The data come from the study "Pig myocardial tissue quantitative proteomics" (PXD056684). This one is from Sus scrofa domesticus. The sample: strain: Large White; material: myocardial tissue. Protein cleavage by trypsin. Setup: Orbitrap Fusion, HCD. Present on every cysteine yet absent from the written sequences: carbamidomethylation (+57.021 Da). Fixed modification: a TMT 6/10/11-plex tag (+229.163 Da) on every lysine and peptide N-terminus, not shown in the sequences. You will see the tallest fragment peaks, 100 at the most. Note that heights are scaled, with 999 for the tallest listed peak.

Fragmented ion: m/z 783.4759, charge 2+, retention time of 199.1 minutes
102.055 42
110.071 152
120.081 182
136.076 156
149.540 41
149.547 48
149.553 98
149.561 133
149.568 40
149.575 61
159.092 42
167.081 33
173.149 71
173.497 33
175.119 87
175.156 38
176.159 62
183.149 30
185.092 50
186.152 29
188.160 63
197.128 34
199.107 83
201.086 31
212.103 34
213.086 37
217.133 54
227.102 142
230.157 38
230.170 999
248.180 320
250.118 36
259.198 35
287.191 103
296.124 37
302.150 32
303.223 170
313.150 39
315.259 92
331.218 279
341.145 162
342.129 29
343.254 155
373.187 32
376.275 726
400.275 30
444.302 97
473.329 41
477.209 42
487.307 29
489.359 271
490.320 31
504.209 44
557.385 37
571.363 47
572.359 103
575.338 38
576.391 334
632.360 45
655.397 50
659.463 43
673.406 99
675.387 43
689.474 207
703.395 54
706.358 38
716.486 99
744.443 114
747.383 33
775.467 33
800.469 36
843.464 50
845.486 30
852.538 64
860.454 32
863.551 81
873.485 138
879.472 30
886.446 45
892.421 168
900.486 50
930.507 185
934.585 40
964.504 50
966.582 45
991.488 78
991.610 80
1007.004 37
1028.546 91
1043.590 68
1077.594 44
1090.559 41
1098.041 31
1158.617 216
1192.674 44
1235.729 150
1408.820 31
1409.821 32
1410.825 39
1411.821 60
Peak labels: tag ion = 230.170 | y1 = 376.275 | b1 = 331.218 | y2 = 489.359 | immonium F = 120.081 | a1 = 303.223 | y10 = 1235.729 | y5 = 716.486 | y6 = 863.551 | y8 = 991.610 | b5 = 703.395 | b8 = 964.504 | b4 = 632.360 | b9 = 1077.594 | y4 = 659.463 | y7 = 934.585 | b3 = 575.338 | int(PFGA) = 373.187 | int(PFG) = 302.150 | a2 = 400.275
Ranked matches:
1) TPFGAFGGLLK (confidence 99%)
Mods: only the fixed ones
Precursor error: -0.7 ppm
Share of listed intensity explained: 37%
Backbone bonds with an ion: 9 of 10
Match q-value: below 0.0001
Protein match: Acetyl-CoA acyltransferase 2 (ACAA2, A0A8D0NUH5)
Residues: 15-25
Precursor neutral mass: 1564.937 Da
Order taken from the database: P2-F3
Another precursor seems to contribute: ITQTAEGLDPENYLSIK, 3+, precursor 784.10. Ions: b2 = 444.302 | b3 = 572.359 | y3 = 576.391 | b4 = 673.406 | y4 = 689.474 | b5 = 744.443 | y5 = 852.538 | b6 = 873.485 | b7 = 930.507 | y6 = 966.582 | b8 = 1043.590 | b9 = 1158.617 | y8 = 1192.674